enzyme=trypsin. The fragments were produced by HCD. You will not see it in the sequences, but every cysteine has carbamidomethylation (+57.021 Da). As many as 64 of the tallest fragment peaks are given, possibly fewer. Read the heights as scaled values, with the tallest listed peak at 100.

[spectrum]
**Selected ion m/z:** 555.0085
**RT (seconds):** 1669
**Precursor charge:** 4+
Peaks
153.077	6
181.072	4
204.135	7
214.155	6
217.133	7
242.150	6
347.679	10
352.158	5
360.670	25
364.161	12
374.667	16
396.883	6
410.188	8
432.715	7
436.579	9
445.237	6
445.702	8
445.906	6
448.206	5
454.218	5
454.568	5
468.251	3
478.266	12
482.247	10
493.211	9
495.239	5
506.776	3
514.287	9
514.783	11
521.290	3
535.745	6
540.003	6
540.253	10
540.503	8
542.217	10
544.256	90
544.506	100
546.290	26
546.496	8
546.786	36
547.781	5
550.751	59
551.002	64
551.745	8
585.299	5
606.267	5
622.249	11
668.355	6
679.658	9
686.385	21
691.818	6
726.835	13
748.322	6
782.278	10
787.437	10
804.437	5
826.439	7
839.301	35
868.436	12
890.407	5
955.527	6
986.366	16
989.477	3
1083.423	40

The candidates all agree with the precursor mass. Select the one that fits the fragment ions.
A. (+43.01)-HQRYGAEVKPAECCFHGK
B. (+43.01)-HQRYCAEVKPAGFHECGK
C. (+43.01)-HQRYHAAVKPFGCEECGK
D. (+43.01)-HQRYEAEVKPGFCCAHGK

Option C, (+43.01)-HQRYHAAVKPFGCEECGK.

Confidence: 99%
Peak identities:
ion	m/z
a1	153.077
b1	181.072
y2	204.135
internal-AAV	242.150
y3	364.161
b5-NH3^2	374.667
b6-NH3^2	410.188
b7-NH3^2	445.702
b3-NH3	448.206
b7^2	454.218
y4	493.211
b8-NH3^2	495.239
y9^2	542.217
parent-NH3^4	550.751
parent-NH3^4 isotope	551.002
y10^2	606.267
y5	622.249
y17^3	679.658
y13^2	726.835
b5-NH3	748.322
y6	782.278
y7	839.301
b7-NH3	890.407
y8	986.366
b8-NH3	989.477
y9	1083.423